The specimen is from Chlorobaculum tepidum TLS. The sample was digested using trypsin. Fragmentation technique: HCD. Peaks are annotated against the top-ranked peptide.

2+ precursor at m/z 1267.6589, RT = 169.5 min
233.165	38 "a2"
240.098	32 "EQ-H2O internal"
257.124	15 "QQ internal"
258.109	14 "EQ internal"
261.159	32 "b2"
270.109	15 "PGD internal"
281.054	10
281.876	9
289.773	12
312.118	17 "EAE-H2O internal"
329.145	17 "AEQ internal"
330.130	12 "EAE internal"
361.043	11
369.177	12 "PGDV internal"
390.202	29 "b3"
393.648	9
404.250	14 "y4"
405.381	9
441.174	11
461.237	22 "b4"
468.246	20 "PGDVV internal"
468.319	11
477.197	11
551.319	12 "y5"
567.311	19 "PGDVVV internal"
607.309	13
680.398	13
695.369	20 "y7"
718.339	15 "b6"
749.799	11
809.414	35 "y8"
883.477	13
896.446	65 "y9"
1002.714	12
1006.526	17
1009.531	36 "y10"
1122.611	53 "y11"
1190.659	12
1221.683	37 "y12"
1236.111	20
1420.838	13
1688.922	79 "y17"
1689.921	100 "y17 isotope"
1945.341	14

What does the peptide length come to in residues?
The peptide is 24 residues long.

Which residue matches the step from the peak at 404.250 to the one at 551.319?
Between the peaks lies a gap of 147.069, matching phenylalanine (F), for which the residue mass is 147.068.

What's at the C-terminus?
Lysine (K).

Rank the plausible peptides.
FIEAEQQPGDVVVLLSNGSFSGLK (near certain, 99%)